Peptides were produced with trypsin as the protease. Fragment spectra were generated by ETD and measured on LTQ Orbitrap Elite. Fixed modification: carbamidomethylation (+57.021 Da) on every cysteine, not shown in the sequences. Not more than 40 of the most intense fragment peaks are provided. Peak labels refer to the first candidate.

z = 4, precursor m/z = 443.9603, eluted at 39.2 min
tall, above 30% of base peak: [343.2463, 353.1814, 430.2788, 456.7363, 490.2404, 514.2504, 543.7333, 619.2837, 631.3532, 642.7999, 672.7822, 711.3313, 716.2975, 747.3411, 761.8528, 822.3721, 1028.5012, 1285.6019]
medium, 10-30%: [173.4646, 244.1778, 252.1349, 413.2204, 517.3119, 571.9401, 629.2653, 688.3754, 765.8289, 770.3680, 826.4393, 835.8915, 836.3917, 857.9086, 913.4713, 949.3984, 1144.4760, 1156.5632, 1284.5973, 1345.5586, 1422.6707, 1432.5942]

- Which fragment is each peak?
  z2 +IK = 244.1778 | z3 +V = 343.2463 | z4 +S = 430.2788 | z5 +S = 517.3119 | z6 +N = 631.3532 | z7 +G = 688.3754 | z8(2+) +H = 413.2204 | z9(2+) +S = 456.7363 | z10(2+) +D = 514.2504 | z12 +EQ = 1284.5973 | z12(2+) = 642.7999 | z13(2+) +H = 711.3313 | z14(2+) +T = 761.8528 | c2 +SF = 252.1349 | c3 +T = 353.1814 | c4 +H = 490.2404 | c5 +E = 619.2837 | c6 +Q = 747.3411 | c8 +DS = 949.3984 | c9(2+) +H = 543.7333 | c11(2+) +GN = 629.2653 | c12(2+) +S = 672.7822 | c13(2+) +S = 716.2975 | c14(2+) +V = 765.8289 | c15(2+) +I = 822.3721 | z8+H = 826.4393 | z9+H = 913.4713 | z10+H = 1028.5012 | z11+H = 1156.5632 | z12+H = 1285.6019

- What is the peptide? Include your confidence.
  SFTHEQDSHGNSSVIK
How sure: 99%